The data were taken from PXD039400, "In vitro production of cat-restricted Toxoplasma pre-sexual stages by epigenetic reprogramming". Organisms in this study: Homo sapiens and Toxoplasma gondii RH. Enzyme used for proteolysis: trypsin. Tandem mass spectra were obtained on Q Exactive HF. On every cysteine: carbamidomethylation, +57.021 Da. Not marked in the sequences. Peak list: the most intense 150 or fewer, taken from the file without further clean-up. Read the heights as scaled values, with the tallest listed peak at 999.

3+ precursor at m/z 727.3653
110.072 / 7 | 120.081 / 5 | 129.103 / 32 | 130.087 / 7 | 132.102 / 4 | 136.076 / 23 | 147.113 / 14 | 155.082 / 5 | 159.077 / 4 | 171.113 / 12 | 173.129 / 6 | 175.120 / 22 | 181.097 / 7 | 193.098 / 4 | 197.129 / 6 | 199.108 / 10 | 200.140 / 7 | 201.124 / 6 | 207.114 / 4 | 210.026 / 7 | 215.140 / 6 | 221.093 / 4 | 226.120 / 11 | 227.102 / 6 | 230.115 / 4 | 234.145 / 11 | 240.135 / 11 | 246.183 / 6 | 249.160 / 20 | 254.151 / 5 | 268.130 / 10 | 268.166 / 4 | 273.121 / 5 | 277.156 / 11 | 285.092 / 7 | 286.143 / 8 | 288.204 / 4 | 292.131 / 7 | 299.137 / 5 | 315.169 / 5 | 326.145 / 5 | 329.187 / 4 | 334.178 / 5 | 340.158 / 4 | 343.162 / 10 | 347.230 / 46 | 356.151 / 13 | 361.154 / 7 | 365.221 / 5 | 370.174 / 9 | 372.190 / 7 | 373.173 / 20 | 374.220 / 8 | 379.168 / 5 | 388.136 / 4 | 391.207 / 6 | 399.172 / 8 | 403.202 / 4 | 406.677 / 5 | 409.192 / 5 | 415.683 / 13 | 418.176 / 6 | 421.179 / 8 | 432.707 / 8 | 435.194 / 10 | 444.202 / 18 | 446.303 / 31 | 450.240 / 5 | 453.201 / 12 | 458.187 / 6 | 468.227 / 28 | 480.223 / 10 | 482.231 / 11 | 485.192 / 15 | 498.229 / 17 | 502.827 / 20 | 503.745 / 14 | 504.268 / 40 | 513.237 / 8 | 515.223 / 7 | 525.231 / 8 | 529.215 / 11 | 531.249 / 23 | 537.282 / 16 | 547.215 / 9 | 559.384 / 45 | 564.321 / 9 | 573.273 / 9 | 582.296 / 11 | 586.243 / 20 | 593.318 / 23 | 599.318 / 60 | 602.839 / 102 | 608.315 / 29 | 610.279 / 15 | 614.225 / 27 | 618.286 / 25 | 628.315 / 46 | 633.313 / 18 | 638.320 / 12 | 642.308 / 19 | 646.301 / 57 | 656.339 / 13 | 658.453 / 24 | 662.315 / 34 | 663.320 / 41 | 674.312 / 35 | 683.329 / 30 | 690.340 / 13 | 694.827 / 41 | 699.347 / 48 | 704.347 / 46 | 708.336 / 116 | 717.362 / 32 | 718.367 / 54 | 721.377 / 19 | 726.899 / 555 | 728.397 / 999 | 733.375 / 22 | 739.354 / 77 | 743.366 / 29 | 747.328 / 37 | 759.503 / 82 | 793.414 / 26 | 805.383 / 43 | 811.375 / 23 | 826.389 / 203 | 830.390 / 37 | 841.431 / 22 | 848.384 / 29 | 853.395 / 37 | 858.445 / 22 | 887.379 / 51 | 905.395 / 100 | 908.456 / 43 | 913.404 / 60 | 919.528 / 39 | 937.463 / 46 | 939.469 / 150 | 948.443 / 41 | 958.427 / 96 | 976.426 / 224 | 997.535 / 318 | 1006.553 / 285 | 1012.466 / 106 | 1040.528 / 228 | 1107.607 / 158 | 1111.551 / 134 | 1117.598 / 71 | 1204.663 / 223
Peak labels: 147.11 = y1, 246.18 = y2, 347.23 = y3, 446.30 = y4, 559.38 = y5, 658.45 = y6, 759.50 = y7, 919.53 = y8, 1006.55 = y9, 1107.61 = y10, 1204.66 = y11, 602.84 = y11++, 373.17 = b3, 618.29 = b6, 747.33 = b7, 848.38 = b8, 905.40 = b9, 453.20 = b9++, 976.43 = b10, 129.10 = y1-H2O, 130.09 = y1-NH3, 215.14 = y4-NH3++, 226.12 = b2-H2O, 227.10 = b2-NH3, 356.15 = b3-NH3, 415.68 = b8-H2O++, 887.38 = b9-H2O, 958.43 = b10-H2O, 721.38 = parent-H2O+++, 230.12 = int. TGA, 268.13 = int. PTS-H2O, 286.14 = int. PTS, 361.15 = int. CTV
Candidate peptides:
1. DKESGTETGAPTSCTVLVTVK (prob. 99%)
PTMs: only the fixed ones | Elemental formula: C90H154N24O36S | Calculated mass: 2179.0678 Da | Precursor error: +2.9 ppm | Bond coverage: 16 of 20 | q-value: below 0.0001 | Protein: SAG-related sequence SRS16C (TGRH88_006930, O15713) | Position in protein: 342-362 | Residues the ladder does not order: D1-E3, S4-T6
Likely also present: AGAGSATLSMAYAGAR/2 at m/z 727.86, with 175.12 = y1, 537.28 = y5, 608.32 = y6, 739.35 = y7, 826.39 = y8, 1040.53 = y10